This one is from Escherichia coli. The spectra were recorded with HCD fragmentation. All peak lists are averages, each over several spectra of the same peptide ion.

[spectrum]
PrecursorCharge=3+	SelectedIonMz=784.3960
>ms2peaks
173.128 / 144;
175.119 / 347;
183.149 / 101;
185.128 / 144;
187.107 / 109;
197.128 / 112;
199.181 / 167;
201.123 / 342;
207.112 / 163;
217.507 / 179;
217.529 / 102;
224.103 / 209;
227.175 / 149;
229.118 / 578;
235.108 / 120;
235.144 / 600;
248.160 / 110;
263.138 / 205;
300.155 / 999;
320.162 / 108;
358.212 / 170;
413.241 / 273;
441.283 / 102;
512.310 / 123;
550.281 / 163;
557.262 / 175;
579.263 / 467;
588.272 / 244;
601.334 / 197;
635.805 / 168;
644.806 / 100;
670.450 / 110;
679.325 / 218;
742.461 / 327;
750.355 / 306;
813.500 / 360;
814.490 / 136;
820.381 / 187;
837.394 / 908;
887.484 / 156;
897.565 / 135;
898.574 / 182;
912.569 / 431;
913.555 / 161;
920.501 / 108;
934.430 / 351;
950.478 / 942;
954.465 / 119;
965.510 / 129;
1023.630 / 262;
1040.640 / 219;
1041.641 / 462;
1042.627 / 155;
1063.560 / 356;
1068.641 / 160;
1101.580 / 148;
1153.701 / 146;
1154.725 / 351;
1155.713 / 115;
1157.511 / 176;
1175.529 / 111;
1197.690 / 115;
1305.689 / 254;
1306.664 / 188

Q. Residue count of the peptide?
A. Residue count: 21.

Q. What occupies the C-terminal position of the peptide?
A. Residue: arginine (R).

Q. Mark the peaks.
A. y8 at 950.48, y7 at 837.39, b11-H2O(2+) at 579.26, y9 at 1063.56, b8 at 934.43, y1 at 175.12, y6 at 750.36, b11(2+) at 588.27, y5 at 679.33, b7 at 820.38, b11-H2O at 1157.51, b12-H2O(2+) at 635.81, y4 at 550.28, b11 at 1175.53, b12(2+) at 644.81

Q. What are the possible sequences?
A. [+58.0055]-YAGQDKVNPGSIILSAEMMLR
How sure: 0.99

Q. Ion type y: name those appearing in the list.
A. y1, y4, y5, y6, y7, y8 and y9.

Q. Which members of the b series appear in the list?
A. b7, b8, b11 and b12.

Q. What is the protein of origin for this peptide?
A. Isocitrate dehydrogenase [NADP] (icd, P08200), residues 345 to 365.